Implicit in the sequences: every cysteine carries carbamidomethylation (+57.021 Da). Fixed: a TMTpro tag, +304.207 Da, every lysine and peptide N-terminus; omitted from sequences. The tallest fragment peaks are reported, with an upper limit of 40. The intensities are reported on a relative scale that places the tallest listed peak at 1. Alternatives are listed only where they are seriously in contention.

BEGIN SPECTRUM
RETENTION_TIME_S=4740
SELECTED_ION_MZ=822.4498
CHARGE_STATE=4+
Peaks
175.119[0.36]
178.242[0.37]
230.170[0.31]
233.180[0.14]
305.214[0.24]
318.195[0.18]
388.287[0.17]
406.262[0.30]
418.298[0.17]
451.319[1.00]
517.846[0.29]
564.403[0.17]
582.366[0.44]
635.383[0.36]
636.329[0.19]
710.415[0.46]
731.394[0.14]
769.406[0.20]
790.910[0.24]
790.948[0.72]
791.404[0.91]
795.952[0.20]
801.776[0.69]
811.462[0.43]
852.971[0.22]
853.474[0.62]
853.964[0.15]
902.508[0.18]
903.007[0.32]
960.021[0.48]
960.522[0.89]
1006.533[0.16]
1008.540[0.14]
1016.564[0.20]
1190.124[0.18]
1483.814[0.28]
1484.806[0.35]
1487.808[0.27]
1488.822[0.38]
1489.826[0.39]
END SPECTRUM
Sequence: TPVKEPNSENVDISSGGGVTGW(+15.99)K
Match confidence: fair
Not ruled out: none
Measured neutral mass: 3285.770 Da
Peak identities: 451.319 (y1); 710.415 (y3); 811.462 (y4); 406.262 (b1); 517.846 (b4^2); 582.366 (b5^2); 795.952 (b9^2); 852.971 (b10^2); 902.508 (b11^2); 960.021 (b12^2); 1016.564 (b13^2); 635.383 (y2-18); 305.214 (cleaved tag); 903.007 (b11^2 iso1); 960.522 (b12^2 iso1)

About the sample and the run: Derived from Homo sapiens. Sample details: strain: GSC456; material: glioblastoma stem cells; health: glioblastoma; fraction: 04. Protease for the digest: trypsin. Instrument and fragmentation method: Orbitrap Fusion Lumos, HCD.